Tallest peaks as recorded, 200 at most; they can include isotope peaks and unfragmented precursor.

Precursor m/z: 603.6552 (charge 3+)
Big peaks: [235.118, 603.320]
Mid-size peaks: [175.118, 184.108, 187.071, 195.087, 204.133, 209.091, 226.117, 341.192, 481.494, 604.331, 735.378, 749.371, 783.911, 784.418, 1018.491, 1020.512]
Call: NKPHVNVGTIGHVDHGK
Chance of being right: 0.90
Other possibilities: none found
Calculated mass: 1807.9442 Da
Backbone bonds with an ion: 6 of 16
Species: Pseudomonas aeruginosa
Residues whose order the peaks leave open: N1-K2, H4-V7, G8-I10, G11-D14, G16-K17
Annotated peaks: 195.087 = internal GH; 204.133 = y2; 226.117 = b2-NH3; 235.118 = internal PH; 341.192 = y3; 735.378 = y14++; 749.371 = y7; 783.911 = y15++; 784.418 = y15++ 13C; 1020.512 = y10

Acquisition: Sample species: Pseudomonas aeruginosa PAO1. Recorded for this sample: material: cells; medium: M9 minimal medium; time: 16 h (mid-log phase). Protease for the digest: trypsin. Acquisition was done on Q Exactive.